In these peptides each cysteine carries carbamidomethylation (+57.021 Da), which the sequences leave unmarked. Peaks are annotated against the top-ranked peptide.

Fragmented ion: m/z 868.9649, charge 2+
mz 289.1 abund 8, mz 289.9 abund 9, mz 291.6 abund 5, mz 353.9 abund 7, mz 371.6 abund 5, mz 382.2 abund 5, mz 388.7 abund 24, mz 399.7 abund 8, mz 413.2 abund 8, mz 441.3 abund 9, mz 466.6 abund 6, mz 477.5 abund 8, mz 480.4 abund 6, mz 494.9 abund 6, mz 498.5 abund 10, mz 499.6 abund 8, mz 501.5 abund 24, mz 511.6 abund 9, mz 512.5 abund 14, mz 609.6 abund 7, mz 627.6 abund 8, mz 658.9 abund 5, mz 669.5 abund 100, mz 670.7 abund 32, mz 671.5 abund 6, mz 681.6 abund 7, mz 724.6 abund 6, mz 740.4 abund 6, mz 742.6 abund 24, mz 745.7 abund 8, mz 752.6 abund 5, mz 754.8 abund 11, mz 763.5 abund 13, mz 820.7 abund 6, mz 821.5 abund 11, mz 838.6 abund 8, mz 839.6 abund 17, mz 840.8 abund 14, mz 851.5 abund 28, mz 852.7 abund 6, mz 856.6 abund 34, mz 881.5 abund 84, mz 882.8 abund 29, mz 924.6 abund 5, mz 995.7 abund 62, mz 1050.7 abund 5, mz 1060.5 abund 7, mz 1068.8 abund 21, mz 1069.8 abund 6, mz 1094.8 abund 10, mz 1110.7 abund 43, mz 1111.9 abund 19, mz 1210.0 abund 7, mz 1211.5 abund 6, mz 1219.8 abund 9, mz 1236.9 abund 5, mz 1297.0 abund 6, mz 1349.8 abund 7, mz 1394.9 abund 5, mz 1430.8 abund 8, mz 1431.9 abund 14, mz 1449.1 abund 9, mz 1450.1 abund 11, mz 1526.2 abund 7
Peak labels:
289.1: y2 +NR
501.5: y4 +LV
669.5: y6 +PA
881.5: y8 +PD
995.7: y9 +N
498.5: y9 2+
1110.7: y10 +D
1210.0: y11 +V
1297.0: y12 +S
441.3: b4
627.6: b6 +SV
742.6: b7 +D
856.6: b8 +N
1068.8: b10 +PD
1236.9: b12 +PA
1349.8: b13 +L
1449.1: b14 +V
1394.9: y13-NH3
609.6: b6-H2O
724.6: b7-H2O
838.6: b8-H2O
839.6: b8-NH3
1050.7: b10-H2O
1219.8: b12-NH3
1430.8: b14-H2O
1431.9: b14-NH3
670.7: y6 13C
1069.8: b10 13C
1111.9: y10 13C
ID: IVLDSVDNPDPALVNR
Chance of being right: 0.99
Mods: none
Matched intensity: 65%
Cleavages seen: 9 of 15
Source protein: Secreted protein (SLIV_25105, A0ABM5R6L3)
Location: 236-251
Taxon: Streptomyces lividans
Order not shown by the fragments: I1-D4, P9-D10, P11-A12, N15-R16

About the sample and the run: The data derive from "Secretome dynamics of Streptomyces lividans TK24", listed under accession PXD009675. The sample under study is from Streptomyces lividans TK24. Sample conditions: strain: TK24; material: culture supernatant (secretome); medium: minimal medium; time: late-log exponential phase; method: in-solution digestion. The protease here was trypsin. Peptides were fragmented with CID. Expect fragment mass errors of up to 0.5 m/z.